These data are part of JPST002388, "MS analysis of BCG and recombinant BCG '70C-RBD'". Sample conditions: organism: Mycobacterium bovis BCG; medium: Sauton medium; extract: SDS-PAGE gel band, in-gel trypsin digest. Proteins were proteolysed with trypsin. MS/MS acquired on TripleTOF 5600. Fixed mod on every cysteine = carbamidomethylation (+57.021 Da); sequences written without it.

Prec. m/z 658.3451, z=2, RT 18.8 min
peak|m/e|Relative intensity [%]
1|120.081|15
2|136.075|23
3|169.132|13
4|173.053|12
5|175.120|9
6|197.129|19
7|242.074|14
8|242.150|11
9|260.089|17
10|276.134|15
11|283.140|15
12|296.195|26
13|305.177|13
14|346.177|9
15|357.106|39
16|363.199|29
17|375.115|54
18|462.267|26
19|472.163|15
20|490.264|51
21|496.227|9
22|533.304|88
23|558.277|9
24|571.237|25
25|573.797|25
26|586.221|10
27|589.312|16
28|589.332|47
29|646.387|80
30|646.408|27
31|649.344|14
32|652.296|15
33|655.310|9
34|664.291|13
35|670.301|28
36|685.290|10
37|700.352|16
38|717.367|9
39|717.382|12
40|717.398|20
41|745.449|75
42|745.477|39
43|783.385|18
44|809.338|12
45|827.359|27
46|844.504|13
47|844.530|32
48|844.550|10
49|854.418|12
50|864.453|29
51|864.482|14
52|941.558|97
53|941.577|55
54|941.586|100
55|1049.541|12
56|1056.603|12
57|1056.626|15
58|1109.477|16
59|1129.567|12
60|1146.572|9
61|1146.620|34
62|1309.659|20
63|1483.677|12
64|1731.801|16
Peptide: DGSDPVVIAVSTR
How sure: 99%
Modified residues: none; Molecular formula: C55H94N16O21; Monoisotopic mass: 1314.6779 Da; Precursor error: -1.7 ppm; Matched intensity: 46%; Bond coverage: 10 of 12; Stretches of unproven order: D1-G2, S11-T12
Labelled peaks:
  175.120 y1
  363.199 y3
  462.267 y4
  533.304 y5
  646.387 y6
  745.449 y7
  844.530 y8
  941.577 y9
  1056.603 y10
  173.053 b2
  260.089 b3
  375.115 b4
  472.163 b5
  571.237 b6
  670.301 b7
  783.385 b8
  854.418 b9
  346.177 y3-NH3
  242.074 b3-H2O
  357.106 b4-H2O
  652.296 b7-H2O
  649.344 precursor-H2O(2+)
  169.132 internal PV-CO
  197.129 internal PV
  296.195 internal PVV